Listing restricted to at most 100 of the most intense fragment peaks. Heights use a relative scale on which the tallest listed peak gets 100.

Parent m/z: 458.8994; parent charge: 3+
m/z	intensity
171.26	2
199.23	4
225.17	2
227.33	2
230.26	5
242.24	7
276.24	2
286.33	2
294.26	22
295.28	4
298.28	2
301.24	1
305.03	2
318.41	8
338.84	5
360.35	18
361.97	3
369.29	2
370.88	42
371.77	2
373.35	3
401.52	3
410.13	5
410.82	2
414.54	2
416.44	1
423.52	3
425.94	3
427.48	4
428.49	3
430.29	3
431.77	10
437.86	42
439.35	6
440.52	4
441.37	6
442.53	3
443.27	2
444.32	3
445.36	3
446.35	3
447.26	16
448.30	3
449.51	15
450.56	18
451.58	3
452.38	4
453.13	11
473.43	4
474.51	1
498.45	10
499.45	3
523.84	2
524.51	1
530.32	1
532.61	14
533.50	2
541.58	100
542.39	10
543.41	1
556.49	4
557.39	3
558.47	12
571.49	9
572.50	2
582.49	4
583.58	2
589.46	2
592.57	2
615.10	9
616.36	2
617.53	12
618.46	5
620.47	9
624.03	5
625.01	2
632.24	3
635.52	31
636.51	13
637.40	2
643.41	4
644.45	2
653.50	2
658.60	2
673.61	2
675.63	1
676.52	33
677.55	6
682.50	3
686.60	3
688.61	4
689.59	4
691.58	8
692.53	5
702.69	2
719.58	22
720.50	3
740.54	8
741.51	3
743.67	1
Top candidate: RLLDHPSFDM[Oxidation]K
Confidence: very high
Mods: oxidation on M10
Chemical formula: C60H95N17O18S
Monoisotopic mass: 1373.6762 Da
Intensity explained: 41%
Backbone bonds with an ion: 6 of 10
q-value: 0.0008
Order not shown by the fragments: R1-D4, F8-D9
Fragment assignments: y2 294.26 | y4 556.49 | y5 643.41 | y6 740.54 | y6²⁺ 370.88 | b4 498.45 | b5 635.52 | b9²⁺ 541.58 | b10²⁺ 615.10 | b5-H2O 617.53 | b9-H2O²⁺ 532.61 | p-H2O³⁺ 453.13 | b4+i 499.45 | b5-H2O+i 618.46 | b5+i 636.51 | y5+i 644.45 | y6+i 741.51

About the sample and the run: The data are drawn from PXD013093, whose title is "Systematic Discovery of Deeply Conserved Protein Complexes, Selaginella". The sample material stems from Selaginella moellendorffii. Sample conditions: run type: fraction series; material: green tissue; extract: native protein extract, size exclusion chromatography; fraction: SEC fraction 23. Proteins were cut into peptides with trypsin. The experiment used Orbitrap Fusion Lumos as its mass spectrometer. The fragment scans are low resolution (about ±0.5 m/z).